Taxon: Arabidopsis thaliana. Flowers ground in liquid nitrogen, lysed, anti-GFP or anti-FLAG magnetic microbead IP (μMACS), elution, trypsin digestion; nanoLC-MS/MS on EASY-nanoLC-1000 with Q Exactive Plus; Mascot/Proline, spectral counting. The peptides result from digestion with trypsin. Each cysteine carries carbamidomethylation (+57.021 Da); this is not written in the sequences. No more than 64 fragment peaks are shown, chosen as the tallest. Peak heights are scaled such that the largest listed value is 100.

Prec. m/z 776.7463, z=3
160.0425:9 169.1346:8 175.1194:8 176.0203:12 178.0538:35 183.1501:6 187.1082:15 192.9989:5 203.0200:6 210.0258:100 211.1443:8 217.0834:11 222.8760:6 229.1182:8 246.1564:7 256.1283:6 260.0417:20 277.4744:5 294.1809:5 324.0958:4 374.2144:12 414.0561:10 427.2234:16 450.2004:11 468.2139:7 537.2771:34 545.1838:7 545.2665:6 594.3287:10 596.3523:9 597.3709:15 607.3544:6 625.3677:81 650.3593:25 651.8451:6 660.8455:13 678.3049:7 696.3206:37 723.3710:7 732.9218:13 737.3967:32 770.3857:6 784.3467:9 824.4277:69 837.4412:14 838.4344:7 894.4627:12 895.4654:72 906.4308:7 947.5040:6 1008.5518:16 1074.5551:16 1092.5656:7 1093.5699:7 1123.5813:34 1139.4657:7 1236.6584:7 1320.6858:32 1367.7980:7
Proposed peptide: KGVSGPVPN(deam)GPTLDIASSLYQAR, 0.95
Formula: C102H166N28O34 | Calculated mass: 2327.2121 Da | Precursor mass error: +2.1 ppm | Share of listed intensity explained: 58% | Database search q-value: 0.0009 | Observed mass: 2327.217 Da
Marked peaks: 175.1194 (y1); 187.1082 (internal VS); 229.1182 (internal LD); 246.1564 (y2); 256.1283 (internal GPT); 294.1809 (internal PVP); 374.2144 (y3); 537.2771 (y4); 594.3287 (b13-H2O++); 597.3709 (a7); 607.3544 (b7-H2O); 625.3677 (b7); 650.3593 (y5); 651.8451 (b14-H2O++); 660.8455 (b14++); 737.3967 (y6); 824.4277 (y7); 837.4412 (b9); 894.4627 (b10); 895.4654 (y8); 1008.5518 (y9); 1074.5551 (b12-H2O); 1092.5656 (b12); 1093.5699 (b12 13C); 1123.5813 (y10); 1236.6584 (y11); 1320.6858 (b14)